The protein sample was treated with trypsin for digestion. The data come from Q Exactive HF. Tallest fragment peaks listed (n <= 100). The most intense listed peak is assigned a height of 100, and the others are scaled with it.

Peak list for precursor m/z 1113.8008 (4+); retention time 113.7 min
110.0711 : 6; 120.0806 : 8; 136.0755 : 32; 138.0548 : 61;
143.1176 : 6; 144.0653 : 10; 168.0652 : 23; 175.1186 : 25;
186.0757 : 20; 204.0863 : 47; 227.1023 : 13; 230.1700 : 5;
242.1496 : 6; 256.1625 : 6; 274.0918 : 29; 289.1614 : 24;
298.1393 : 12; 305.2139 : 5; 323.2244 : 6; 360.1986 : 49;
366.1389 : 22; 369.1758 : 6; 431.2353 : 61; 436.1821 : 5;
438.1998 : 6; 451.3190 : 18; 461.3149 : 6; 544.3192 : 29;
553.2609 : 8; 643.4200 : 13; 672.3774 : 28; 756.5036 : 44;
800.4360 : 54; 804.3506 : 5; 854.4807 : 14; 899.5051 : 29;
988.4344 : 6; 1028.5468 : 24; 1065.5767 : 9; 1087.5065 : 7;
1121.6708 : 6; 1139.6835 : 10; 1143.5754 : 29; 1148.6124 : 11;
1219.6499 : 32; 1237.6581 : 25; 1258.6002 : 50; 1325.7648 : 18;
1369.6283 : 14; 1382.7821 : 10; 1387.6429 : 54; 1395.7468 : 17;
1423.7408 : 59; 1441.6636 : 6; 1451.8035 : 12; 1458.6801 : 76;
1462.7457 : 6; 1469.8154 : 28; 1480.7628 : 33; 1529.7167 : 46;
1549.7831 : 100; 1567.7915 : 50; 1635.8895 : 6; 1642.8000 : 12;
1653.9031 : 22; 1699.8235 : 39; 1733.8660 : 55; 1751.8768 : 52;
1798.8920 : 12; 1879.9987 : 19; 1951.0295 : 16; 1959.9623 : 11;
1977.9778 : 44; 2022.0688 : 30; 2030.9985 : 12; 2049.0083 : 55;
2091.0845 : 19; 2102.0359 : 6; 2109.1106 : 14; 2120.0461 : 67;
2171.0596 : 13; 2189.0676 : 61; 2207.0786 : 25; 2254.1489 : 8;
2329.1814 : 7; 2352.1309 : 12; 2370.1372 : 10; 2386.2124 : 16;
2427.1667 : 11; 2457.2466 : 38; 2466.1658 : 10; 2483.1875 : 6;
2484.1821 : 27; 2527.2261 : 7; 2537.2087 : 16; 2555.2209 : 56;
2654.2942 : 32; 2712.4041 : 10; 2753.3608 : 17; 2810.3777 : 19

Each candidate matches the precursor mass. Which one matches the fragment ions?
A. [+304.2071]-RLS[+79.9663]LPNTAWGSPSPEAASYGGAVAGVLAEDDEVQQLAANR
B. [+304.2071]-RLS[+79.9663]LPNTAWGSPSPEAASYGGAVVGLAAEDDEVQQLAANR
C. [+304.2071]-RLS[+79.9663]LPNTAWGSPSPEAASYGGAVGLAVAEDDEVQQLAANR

[+304.2071]-RLS[+79.9663]LPNTAWGSPSPEAASYGGAVVGLAAEDDEVQQLAANR, labeled B. Matched b and y ions by option: 31 for A, 36 for B and 31 for C.

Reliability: confident, 99%
Fragment ions: 136.0755 is imm. Y; 175.1186 is y_1; 227.1023 is int(PE); 242.1496 is int(QL); 289.1614 is y_2; 298.1393 is int(PEA); 305.2139 is cleaved tag; 360.1986 is y_3; 369.1758 is int(SPSP); 431.2353 is y_4; 461.3149 is b_1; 544.3192 is y_5; 553.2609 is int(PSPEAA); 643.4200 is b_3-H3PO4; 672.3774 is y_6; 756.5036 is b_4-H3PO4; 800.4360 is y_7; 854.4807 is b_4; 899.5051 is y_8; 1028.5468 is y_9; 1065.5767 is b_6; 1139.6835 is b_8-H3PO4; 1143.5754 is y_10; 1148.6124 is b_7-H2O; 1219.6499 is b_8-H2O; 1237.6581 is b_8; 1258.6002 is y_11; 1325.7648 is b_9-H3PO4; 1369.6283 is y_12-H2O; 1382.7821 is b_10-H3PO4; 1387.6429 is y_12; 1395.7468 is a_9; 1423.7408 is b_9; 1441.6636 is y_13-NH3; 1458.6801 is y_13; 1462.7457 is b_10-H2O; 1469.8154 is b_11-H3PO4; 1480.7628 is b_10; 1529.7167 is y_14; 1549.7831 is b_11-H2O; 1567.7915 is b_11; 1642.8000 is y_15; 1653.9031 is b_13-H3PO4; 1699.8235 is y_16; 1733.8660 is b_13-H2O; 1751.8768 is b_13; 1798.8920 is y_17; 1879.9987 is b_15-H3PO4; 1951.0295 is b_16-H3PO4; 1959.9623 is b_15-H2O; 1977.9778 is b_15; 2022.0688 is b_17-H3PO4; 2030.9985 is b_16-H2O; 2049.0083 is b_16; 2102.0359 is b_17-H2O; 2109.1106 is b_18-H3PO4; 2120.0461 is b_17; 2189.0676 is b_18-H2O; 2207.0786 is b_18; 2329.1814 is b_20-H3PO4; 2352.1309 is b_19-H2O; 2370.1372 is b_19; 2386.2124 is b_21-H3PO4; 2427.1667 is b_20; 2457.2466 is b_22-H3PO4; 2466.1658 is b_21-H2O; 2484.1821 is b_21; 2527.2261 is a_22; 2537.2087 is b_22-H2O; 2555.2209 is b_22; 2654.2942 is b_23; 2712.4041 is b_25-H3PO4; 2753.3608 is b_24; 2810.3777 is b_25